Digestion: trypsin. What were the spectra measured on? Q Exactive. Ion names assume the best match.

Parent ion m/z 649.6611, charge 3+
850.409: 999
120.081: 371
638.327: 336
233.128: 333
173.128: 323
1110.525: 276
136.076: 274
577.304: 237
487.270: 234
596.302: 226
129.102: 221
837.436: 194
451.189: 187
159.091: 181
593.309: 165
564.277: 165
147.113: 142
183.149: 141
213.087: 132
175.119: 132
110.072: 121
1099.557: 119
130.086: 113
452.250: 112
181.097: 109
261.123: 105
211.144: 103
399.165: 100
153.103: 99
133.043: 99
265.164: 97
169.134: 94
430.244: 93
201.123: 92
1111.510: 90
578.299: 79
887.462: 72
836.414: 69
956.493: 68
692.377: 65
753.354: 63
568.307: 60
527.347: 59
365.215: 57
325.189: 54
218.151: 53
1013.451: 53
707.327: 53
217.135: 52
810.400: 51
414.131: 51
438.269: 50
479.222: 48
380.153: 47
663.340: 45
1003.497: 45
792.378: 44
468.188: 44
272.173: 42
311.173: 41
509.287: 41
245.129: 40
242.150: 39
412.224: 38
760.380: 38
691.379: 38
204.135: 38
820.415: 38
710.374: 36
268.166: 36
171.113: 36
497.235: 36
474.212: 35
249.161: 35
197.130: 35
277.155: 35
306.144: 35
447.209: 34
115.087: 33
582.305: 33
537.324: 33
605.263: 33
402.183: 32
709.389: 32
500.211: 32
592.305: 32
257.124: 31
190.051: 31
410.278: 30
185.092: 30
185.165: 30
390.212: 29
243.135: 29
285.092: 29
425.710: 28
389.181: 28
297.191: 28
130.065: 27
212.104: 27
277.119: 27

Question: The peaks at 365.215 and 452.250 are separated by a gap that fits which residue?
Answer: Delta = 87.035; match: serine (S) (residue mass 87.032).

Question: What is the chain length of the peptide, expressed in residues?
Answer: It contains 18 residues.

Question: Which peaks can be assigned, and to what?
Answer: 147.113 is y1 +K; 218.151 is y2 +A; 365.215 is y3 +F; 452.250 is y4 +S; 638.327 is y5 +W; 753.354 is y6 +D; 850.409 is y7 +P; 425.710 is y7²⁺; 1110.525 is y9 +PY; 596.302 is b7; 709.389 is b8 +L; 837.436 is b9 +Q; 130.086 is y1-NH3; 201.123 is y2-NH3; 578.299 is b7-H2O; 691.379 is b8-H2O; 820.415 is b9-NH3; 129.102 is a2; 568.307 is a7; 183.149 is internal-PL-CO; 185.092 is internal-PD-CO; 211.144 is internal-PL; 212.104 is internal-GGP; 213.087 is internal-PD; 233.128 is internal-PY-CO; 242.150 is internal-LQ; 261.123 is internal-PY; 268.166 is internal-GPL; 306.144 is internal-SFA; 325.189 is internal-GGPL; 389.181 is internal-QPY; 399.165 is internal-PDW; 120.081 is immonium F; 136.076 is immonium Y; 159.091 is immonium W

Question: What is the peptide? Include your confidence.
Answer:
1) VGDGGPLLQPYPDWSFAK (0.99)

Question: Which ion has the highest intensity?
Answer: The annotation at m/z 850.409 is y7, which stands for the last 7 residues (PDWSFAK), charge 1+.

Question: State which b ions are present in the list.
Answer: b7, b8 and b9.

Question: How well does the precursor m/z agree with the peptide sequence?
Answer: m/z (calc) = 649.6597; error = +2.1 ppm.